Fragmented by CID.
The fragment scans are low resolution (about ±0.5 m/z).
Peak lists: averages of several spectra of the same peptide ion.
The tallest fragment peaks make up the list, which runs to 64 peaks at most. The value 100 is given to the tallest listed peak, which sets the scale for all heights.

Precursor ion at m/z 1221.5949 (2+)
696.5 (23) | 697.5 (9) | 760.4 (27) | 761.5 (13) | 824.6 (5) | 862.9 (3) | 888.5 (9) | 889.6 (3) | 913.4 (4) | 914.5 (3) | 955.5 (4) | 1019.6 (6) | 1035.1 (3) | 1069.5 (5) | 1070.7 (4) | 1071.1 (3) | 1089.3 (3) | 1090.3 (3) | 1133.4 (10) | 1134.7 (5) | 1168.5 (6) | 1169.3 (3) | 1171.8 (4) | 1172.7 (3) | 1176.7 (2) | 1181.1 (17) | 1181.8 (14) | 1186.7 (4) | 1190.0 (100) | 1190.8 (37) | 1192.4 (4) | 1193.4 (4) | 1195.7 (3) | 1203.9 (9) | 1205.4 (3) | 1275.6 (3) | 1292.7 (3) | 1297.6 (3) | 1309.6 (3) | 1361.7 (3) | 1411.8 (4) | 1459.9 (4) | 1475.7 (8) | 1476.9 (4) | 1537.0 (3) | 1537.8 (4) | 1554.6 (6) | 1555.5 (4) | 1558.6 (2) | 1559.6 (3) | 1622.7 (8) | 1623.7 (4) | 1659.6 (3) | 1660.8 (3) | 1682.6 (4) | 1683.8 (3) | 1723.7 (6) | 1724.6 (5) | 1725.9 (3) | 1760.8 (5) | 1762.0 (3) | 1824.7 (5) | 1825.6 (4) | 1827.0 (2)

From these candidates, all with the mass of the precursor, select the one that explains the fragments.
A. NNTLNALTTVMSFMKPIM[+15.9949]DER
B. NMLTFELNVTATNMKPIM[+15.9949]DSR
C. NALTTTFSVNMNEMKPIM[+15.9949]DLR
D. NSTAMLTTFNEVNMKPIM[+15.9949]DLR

Candidate D, NSTAMLTTFNEVNMKPIM[+15.9949]DLR. Matching b and y ions: 2 for A, 2 for B, 7 for C and 17 for D.

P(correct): 99%
Assignments: 760.4 y6 | 888.5 y7 | 1019.6 y8 | 1133.4 y9 | 1361.7 y11 | 1475.7 y12 | 1622.7 y13 | 1723.7 y14 | 1824.7 y15 | 1035.1 y17^2 | 1309.6 b12 | 1554.6 b14 | 1682.6 b15 | 1192.4 b11-H2O | 761.5 y6+i | 889.6 y7+i | 1555.5 b14+i | 1623.7 y13+i | 1724.6 y14+i | 1825.6 y15+i